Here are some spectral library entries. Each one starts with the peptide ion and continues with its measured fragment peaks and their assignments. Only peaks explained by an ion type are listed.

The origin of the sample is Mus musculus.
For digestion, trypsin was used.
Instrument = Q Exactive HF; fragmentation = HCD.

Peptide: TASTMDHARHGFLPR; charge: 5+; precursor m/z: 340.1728
104.0532 | 13 imm(M)
110.0716 | 34 imm(H)
112.0872 | 7 imm(R-NH3)
120.0810 | 72 imm(F)
136.5896 | 10 y(2)²⁺
145.0972 | 73 a(2)
158.0926 | 3 y(1)-NH3
161.0916 | 4 int(ST-CO)
173.0920 | 30 b(2)
175.1192 | 48 y(1)
189.0872 | 7 int(ST)
255.1460 | 11 y(2)-NH3
272.1715 | 100 y(2)
364.2065 | 17 y(9)³⁺
385.2545 | 7 y(3)
402.5485 | 9 y(10)³⁺
477.2762 | 18 y(8)²⁺
479.9131 | 3 y(12)³⁺
545.8096 | 13 y(9)²⁺
583.2674 | 4 b(11)²⁺
589.3498 | 4 y(5)
603.3181 | 14 y(10)²⁺
Confidence: 99%

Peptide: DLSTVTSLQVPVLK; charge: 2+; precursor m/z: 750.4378
101.0715 | 34 imm(Q)
129.1025 | 49 y(1)-H2O
130.0864 | 36 y(1)-NH3
147.1128 | 53 y(1)
201.1233 | 70 a(2)
229.1186 | 57 b(2)
260.1966 | 26 y(2)
298.1399 | 19 b(3)-H2O
399.1887 | 42 b(4)-H2O
456.3182 | 100 y(4)
498.2614 | 18 b(5)-H2O
883.5674 | 34 y(8)
984.6112 | 86 y(9)
1083.6866 | 23 y(10)
Confidence: 99%